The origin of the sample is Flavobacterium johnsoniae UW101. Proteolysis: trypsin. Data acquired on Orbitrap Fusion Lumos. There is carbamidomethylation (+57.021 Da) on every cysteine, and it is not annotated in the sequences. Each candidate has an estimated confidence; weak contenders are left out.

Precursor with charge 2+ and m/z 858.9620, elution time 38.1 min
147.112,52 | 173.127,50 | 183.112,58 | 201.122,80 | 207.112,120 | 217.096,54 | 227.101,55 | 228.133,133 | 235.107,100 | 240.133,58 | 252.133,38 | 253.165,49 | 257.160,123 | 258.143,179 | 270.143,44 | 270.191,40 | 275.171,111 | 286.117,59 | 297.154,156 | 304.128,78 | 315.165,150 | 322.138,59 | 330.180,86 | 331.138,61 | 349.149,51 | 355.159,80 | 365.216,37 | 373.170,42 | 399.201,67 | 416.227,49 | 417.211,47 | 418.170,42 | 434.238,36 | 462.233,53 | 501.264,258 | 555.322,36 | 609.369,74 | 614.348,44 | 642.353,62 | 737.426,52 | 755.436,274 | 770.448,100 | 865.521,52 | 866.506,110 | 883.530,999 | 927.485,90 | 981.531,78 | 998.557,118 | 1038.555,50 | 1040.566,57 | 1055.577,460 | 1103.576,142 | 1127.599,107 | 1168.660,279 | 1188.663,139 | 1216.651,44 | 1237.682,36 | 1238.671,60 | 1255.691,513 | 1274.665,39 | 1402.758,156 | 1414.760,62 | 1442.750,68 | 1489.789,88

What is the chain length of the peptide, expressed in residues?
Residues: 16.

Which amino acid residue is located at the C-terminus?
Lysine (K).

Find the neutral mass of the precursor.
1715.909 Da, obtained as 2 × (m/z − 1.00728).

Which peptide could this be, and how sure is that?
GGLSFSLGDIRIPEQK (prob. 0.99)

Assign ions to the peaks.
883.530 is y7, 1255.691 is y11, 1055.577 is y9, 1168.660 is y10, 501.264 is y4, 258.143 is y2-17, 1402.758 is y12, 297.154 is b4-18, 315.165 is b4, 1103.576 is b11, 1188.663 is a12, 228.133 is b3, 257.160 is y2-18, 207.112 is internal-SF-28, 998.557 is y8, 275.171 is y2, 866.506 is y7-17, 770.448 is y6, 235.107 is internal-SF, 1489.789 is y13, 355.159 is internal-PEQ, 201.122 is internal-LS, 304.128 is internal-SFS-18, 981.531 is y8-17, 1442.750 is b14, 1414.760 is a14, 1238.671 is y11-17, 322.138 is internal-SFS, 183.112 is internal-LS-18, 227.101 is internal-PE, 217.096 is internal-SF-18, 462.233 is b5, 147.112 is y1, 865.521 is y7-18, 173.127 is internal-LS-28, 1038.555 is y9-17, 614.348 is y5, 1216.651 is b12, 373.170 is internal-SLGD, 270.191 is internal-IR, 1237.682 is y11-18, 434.238 is a5